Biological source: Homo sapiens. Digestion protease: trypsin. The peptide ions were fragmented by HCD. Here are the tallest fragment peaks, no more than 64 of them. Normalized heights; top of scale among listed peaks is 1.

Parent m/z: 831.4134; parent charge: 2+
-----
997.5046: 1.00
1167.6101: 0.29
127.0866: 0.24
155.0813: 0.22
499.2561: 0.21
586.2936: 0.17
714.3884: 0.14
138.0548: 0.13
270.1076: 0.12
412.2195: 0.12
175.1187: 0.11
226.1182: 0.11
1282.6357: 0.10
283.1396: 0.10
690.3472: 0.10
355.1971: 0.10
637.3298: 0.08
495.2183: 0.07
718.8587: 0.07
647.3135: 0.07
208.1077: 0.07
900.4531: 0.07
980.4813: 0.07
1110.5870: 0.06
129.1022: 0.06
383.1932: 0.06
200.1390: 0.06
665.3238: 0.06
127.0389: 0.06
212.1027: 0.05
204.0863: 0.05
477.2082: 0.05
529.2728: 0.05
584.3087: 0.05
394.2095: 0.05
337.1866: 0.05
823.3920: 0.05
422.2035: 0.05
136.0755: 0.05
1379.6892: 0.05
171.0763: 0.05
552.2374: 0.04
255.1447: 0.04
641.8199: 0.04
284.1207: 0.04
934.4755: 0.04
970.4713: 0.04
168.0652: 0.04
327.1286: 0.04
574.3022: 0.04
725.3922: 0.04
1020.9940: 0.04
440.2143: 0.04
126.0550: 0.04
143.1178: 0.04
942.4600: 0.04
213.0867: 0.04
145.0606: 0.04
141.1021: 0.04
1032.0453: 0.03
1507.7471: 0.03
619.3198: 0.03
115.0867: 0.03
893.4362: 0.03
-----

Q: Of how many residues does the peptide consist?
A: A total of 18 residues.

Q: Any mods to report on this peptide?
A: Yes. The peptide carries the following: deamidation on N6.

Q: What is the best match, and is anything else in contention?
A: GPAGPN[Deamidated]GIPGEKGPAGER
Confidence: firm
Also possible: nothing close

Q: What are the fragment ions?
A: 127.0866 (a2) | 155.0813 (b2) | 175.1187 (y1) | 208.1077 (b3-H2O) | 213.0867 (internal PN[Deamidated]) | 226.1182 (b3) | 255.1447 (a4) | 270.1076 (internal GPN[Deamidated]) | 283.1396 (b4) | 327.1286 (internal GPN[Deamidated]G) | 383.1932 (internal PN[Deamidated]GI) | 412.2195 (internal PGEK) | 477.2082 (b6-H2O) | 495.2183 (b6) | 499.2561 (y10^2+) | 529.2728 (y5) | 552.2374 (b7) | 584.3087 (y12^2+) | 586.2936 (y6) | 637.3298 (a8) | 641.8199 (y13^2+) | 647.3135 (b8-H2O) | 665.3238 (b8) | 690.3472 (y14^2+) | 714.3884 (y7) | 718.8587 (y15^2+) | 900.4531 (y9) | 980.4813 (y10-NH3) | 997.5046 (y10) | 1110.5870 (y11) | 1167.6101 (y12) | 1282.6357 (y13) | 1379.6892 (y14) | 1507.7471 (y16)

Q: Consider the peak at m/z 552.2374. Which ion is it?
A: The peak at m/z 552.2374 is assigned to b7, which represents the first 7 residues (GPAGPNG), charge 1+.